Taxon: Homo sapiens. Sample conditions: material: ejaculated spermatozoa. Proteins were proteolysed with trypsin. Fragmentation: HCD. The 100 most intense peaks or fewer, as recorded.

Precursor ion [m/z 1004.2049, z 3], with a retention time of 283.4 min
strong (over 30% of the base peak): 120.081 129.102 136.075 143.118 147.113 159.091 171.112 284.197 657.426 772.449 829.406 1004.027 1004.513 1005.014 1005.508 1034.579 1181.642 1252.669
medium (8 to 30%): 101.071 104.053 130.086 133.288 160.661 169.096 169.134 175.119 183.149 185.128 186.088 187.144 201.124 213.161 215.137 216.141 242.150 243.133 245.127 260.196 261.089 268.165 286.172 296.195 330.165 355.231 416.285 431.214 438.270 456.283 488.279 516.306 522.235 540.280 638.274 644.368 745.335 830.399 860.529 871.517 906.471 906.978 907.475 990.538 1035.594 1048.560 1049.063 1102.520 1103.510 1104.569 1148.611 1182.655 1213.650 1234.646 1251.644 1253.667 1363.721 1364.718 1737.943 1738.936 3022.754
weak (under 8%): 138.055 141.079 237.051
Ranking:
* AVLATMESLN(+0.98)GGKPFLQAFYVDLQGVIK (confidence 99%)
Mods: deamidation on N10
Chemical formula: C139H220N32O40S
Calculated mass: 3009.5885 Da
Error: +1.4 ppm
Matched intensity: 52%
Bonds covered: 15 of 27
Protein: Retinal dehydrogenase 2 (ALDH1A2, O94788)
Organism: Homo sapiens
Order not fixed by the main ion series: A1-V2, M6-N10, G11-K13, P14-Q17, L23-Q24, G25-V26
Fragment assignments: imm Q = 101.071, imm M = 104.053, imm F = 120.081, y1-H2O = 129.102, y1-NH3 = 130.086, imm Y = 136.075, a2 = 143.118, y1 = 147.113, b2 = 171.112, LA internal = 185.128, QG internal = 186.088, SL internal = 201.124, LQ internal = 242.150, PF internal = 245.127, y2 = 260.196, ME internal = 261.089, LAT-H2O internal = 268.165, b3 = 284.197, LAT internal = 286.172, ESL internal = 330.165, b4 = 355.231, y4 = 416.285, b5-H2O = 438.270, b5 = 456.283, y6 = 657.426, y7 = 772.449, y8 = 871.517, b18-H2O++ = 906.471, b18-H2O++ isotope = 906.978, b18-H2O++ 2nd isotope = 907.475, y18++ = 990.538, y9 = 1034.579, y10 = 1181.642, y10 isotope = 1182.655, y11 = 1252.669, y11 isotope = 1253.667, y12-NH3 = 1363.721, y12-NH3 isotope = 1364.718, y15 = 1737.943, y15 isotope = 1738.936